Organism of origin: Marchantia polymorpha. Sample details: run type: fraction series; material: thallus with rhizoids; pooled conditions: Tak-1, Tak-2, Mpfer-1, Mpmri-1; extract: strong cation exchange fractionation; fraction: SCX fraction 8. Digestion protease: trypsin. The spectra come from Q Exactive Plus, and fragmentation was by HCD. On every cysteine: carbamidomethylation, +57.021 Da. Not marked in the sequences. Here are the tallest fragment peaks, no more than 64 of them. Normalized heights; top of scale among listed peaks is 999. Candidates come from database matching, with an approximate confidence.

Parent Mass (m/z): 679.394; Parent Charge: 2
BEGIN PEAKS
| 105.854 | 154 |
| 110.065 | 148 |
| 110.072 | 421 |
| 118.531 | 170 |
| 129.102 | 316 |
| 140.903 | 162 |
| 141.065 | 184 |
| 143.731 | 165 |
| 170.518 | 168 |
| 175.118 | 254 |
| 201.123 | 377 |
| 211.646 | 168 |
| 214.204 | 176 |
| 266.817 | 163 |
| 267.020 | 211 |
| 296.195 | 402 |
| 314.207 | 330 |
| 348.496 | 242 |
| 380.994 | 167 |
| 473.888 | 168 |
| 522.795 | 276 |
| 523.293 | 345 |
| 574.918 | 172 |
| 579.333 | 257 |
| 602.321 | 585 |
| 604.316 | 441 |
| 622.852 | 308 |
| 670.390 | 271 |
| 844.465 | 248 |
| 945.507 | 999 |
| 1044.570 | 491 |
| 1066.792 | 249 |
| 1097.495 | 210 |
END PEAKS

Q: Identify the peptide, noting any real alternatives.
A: LSIVTNKPQTTR
Probability: 99%
Other candidates: none

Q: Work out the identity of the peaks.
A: y_1 175.12 | b_2 201.12 | b_3-H2O 296.20 | b_3 314.21 | y_9^2+ 522.80 | y_9^2+ iso1 523.29 | y_10^2+ 579.33 | y_5 602.32 | y_11^2+ 622.85 | precursor-H2O^2+ 670.39 | y_7 844.47 | y_8 945.51 | y_9 1044.57